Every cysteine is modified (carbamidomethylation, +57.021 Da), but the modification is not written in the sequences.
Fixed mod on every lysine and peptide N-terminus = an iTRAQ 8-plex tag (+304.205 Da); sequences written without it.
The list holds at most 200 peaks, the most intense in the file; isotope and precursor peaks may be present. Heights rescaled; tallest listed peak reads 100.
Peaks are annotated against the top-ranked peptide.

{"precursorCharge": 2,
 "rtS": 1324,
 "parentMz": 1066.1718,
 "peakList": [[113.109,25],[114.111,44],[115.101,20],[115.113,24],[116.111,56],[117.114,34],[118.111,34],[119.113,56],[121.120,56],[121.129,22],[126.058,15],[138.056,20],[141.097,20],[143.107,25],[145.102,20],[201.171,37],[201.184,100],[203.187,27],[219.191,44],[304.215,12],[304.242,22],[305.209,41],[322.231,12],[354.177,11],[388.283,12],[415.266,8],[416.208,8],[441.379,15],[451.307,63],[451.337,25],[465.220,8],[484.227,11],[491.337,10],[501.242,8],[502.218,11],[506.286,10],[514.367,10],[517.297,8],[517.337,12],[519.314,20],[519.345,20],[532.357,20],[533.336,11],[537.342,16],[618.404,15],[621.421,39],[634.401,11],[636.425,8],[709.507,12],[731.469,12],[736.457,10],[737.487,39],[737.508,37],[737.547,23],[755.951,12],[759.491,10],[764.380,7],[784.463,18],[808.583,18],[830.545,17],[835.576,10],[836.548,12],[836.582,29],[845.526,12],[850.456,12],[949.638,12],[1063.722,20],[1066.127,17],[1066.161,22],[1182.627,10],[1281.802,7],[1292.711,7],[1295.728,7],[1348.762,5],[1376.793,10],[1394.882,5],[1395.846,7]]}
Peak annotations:
- y3+, 621.421
- y4+, 736.457
- y8+, 1182.627
- y9+, 1295.728
- b1+, 737.508
- b2+, 836.582
- b4+, 1063.722
- b6+, 1281.802
- b7+, 1395.846
- b8++, 755.951
- b9++, 784.463
- y10-H2O+, 1376.793
- a1+, 709.507
- a2+, 808.583
- precursor++, 1066.161
- reporter ion, 113.109
- reporter ion, 114.111
- reporter ion, 115.101
- reporter ion, 115.113
- reporter ion, 116.111
- reporter ion, 117.114
- reporter ion, 118.111
- reporter ion, 119.113
- reporter ion, 121.120
Best match: KVINAFNDGLK (confidence 99%)
Mods: only the fixed ones
Formula: C76[13C]21H163N24[15N]3O25
Calculated monoisotopic mass: 2130.2929 Da
Precursor error: +17.0 ppm
Matched intensity: 39%

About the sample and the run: In terms of species, the sample is from Rattus norvegicus. Recorded for this sample: strain: Sprague-Dawley; material: whole brain tissue; time: 24 h after surgery; mixed groups: cecal ligation and puncture sepsis and sham surgery. Enzyme: trypsin. The spectra were recorded on TripleTOF 5600.